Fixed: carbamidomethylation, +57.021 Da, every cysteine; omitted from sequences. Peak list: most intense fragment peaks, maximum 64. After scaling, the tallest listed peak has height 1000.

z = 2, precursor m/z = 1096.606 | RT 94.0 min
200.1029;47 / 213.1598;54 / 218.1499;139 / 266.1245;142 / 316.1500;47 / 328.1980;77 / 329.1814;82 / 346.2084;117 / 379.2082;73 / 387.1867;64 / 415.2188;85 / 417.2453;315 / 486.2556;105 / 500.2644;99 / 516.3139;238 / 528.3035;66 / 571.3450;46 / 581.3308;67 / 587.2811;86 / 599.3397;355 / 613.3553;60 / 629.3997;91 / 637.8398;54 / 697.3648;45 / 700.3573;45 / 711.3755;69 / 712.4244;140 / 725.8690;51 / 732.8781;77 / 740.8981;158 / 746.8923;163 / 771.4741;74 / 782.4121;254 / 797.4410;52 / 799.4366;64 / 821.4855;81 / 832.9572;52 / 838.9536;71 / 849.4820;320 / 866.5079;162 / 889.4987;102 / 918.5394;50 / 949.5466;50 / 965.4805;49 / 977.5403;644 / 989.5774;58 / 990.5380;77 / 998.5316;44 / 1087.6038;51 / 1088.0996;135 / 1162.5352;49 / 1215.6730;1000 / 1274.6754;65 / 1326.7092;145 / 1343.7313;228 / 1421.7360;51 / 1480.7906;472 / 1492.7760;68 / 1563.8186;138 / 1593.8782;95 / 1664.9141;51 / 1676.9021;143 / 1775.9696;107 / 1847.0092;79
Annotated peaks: {"y2": 218.1499, "y3": 346.2084, "y4": 417.2453, "y5": 516.3139, "y6": 629.3997, "y8": 771.4741, "y9": 918.5394, "y10": 989.5774, "y12": 1215.6730, "y13": 1343.7313, "y14": 1480.7906, "y14^2": 740.8981, "y15": 1593.8782, "y15^2": 797.4410, "y16": 1664.9141, "y16^2": 832.9572, "y17^2": 889.4987, "y19^2": 990.5380, "b2": 213.1598, "b4": 415.2188, "b5": 528.3035, "b6": 599.3397, "b7": 712.4244, "b8": 849.4820, "b9": 977.5403, "b12": 1274.6754, "b12^2": 637.8398, "b13": 1421.7360, "b13^2": 711.3755, "b14": 1492.7760, "b14^2": 746.8923, "b15": 1563.8186, "b15^2": 782.4121, "b16": 1676.9021, "b16^2": 838.9536, "b17": 1775.9696, "b18": 1847.0092, "y3-H2O": 328.1980, "y3-NH3": 329.1814, "y13-NH3": 1326.7092, "b6-H2O": 581.3308, "a6": 571.3450, "a8": 821.4855, "a9": 949.5466, "p-H2O^2": 1087.6038, "p-NH3^2": 1088.0996, "AQ internal": 200.1029, "HQ internal": 266.1245, "LSD internal": 316.1500, "IHQ internal": 379.2082, "SDLA internal": 387.1867, "PEAFAA internal": 587.2811}
Proposed sequence: VLSDLAIHQPEAFAAIVAQAK
Estimated confidence: 99%
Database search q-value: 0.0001 | Source protein: Large ribosomal subunit protein bL20 (rplT, A0A3G8M5S3) | Protein positions: 94-114 | Residues whose order the peaks leave open: V1-L2, S3-D4, P10-E11, A20-K21

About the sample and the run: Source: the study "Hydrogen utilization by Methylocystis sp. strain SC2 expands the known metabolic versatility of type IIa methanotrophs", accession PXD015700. The sample is from Methylocystis hydrogenophila. Recorded for this sample: strain: SC2; material: cells. Enzyme used for proteolysis: trypsin. Spectrometer: Q Exactive.